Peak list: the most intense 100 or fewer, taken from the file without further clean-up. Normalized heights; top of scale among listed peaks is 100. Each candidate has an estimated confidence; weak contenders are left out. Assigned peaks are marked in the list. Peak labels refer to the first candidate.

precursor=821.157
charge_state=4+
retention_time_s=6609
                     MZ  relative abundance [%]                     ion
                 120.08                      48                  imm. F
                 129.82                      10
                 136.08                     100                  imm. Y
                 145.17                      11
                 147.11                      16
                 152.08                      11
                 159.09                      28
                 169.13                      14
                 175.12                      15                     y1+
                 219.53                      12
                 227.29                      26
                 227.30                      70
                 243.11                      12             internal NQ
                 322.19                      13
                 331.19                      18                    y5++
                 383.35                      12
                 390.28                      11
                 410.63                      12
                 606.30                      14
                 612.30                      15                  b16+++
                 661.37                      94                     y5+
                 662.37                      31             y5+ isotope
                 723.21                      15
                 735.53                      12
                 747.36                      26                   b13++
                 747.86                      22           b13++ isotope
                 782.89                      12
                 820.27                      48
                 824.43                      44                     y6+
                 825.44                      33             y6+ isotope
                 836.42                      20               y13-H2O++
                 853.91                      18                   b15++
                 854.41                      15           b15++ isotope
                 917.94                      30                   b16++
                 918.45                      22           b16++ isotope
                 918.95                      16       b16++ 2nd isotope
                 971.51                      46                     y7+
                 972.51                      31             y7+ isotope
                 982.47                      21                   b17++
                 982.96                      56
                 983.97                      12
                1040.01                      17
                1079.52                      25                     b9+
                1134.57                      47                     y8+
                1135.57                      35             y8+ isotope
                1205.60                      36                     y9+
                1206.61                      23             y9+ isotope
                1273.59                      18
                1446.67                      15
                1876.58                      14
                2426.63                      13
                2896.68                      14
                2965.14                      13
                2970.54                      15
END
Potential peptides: {"EGIHAQQK(+58.01)EPM(+15.99)IGVNQELAYFYPELFR": 0.30}
Observed mass: 3280.599 Da

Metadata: The sample was sourced from Arabidopsis thaliana. The sample: strain: Col-0; material: seedlings, 7-day-old; extract: streptavidin pull-down of biotinylated proteins, on-bead trypsin digest. Digestion of the proteins employed trypsin. Precursors were fragmented using HCD; instrument: Orbitrap Exploris 480.